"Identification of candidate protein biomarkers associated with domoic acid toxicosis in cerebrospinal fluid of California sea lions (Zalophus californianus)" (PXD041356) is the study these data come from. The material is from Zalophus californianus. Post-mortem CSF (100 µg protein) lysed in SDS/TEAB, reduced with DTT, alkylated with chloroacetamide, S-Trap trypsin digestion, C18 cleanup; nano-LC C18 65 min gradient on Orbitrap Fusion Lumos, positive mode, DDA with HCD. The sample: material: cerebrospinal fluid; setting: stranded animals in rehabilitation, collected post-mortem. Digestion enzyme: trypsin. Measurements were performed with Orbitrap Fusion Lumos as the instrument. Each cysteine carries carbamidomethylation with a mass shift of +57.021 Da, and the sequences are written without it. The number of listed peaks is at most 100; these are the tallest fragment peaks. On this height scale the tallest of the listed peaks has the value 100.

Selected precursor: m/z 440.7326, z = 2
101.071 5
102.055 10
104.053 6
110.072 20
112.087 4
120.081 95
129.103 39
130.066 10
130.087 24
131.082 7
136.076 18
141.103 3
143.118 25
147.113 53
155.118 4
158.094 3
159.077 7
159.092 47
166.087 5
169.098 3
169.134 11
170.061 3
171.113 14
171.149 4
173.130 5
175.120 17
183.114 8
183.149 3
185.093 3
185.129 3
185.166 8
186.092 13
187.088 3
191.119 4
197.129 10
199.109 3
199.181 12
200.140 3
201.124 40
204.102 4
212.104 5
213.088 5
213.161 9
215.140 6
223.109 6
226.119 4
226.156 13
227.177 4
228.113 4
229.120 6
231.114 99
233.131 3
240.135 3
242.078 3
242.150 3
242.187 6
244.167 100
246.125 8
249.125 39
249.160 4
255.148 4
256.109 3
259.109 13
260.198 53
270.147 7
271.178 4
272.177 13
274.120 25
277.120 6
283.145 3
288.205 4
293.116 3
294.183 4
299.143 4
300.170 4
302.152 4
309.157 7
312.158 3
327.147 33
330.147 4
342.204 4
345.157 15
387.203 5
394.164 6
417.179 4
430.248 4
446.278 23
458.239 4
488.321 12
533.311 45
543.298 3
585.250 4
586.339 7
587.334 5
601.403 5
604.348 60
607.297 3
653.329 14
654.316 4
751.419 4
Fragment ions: y1 147.113 | y2 260.198 | y3 446.278 | y4 533.311 | y5 604.348 | y6 751.419 | b2 277.120 | y1-H2O 129.103 | y1-NH3 130.087 | y2-H2O 242.187 | y5-H2O 586.339 | b2-H2O 259.109 | b3-H2O 330.147 | b4-H2O 417.179 | a1 102.055 | a2 249.125 | ASW-H2O internal 327.147 | ASW internal 345.157 | SWL internal 387.203 | ASWL internal 458.239 | F immonium 120.081 | W immonium 159.092
Match: EFASWLK
Confidence in the match: 0.99
Modifications: none | Chemical formula: C43H61N9O11 | Error: +1.8 ppm | Backbone bonds with an ion: 6 of 6 | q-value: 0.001 | Neutral mass: 879.451 Da